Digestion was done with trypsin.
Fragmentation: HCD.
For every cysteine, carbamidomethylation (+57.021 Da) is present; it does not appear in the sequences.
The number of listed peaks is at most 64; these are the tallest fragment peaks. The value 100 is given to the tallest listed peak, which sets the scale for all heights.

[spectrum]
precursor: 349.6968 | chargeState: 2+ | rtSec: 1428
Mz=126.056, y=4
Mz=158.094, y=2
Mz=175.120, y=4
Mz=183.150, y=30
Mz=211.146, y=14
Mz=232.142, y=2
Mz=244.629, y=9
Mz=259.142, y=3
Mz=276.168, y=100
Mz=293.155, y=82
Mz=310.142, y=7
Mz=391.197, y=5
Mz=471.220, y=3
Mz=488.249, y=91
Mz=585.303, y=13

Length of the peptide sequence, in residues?
6 residues.

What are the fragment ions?
y1 (175.120), y2 (276.168), y3 (391.197), y4 (488.249), y4^2+ (244.629), y5 (585.303), y5^2+ (293.155), b2 (211.146), y1-NH3 (158.094), y2-NH3 (259.142), y4-NH3 (471.220), a2 (183.150), internal PPD (310.142)

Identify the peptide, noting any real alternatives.
  LPPDTR: 99%

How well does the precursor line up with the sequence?
Referenced to the computed m/z of 349.6952, the error is +4.5 ppm.

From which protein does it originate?
Potassium/sodium hyperpolarization-activated cyclic nucleotide-gated channel 4 (HCN4, Q9Y3Q4), residues 543 to 548 (shared; other genes: 2).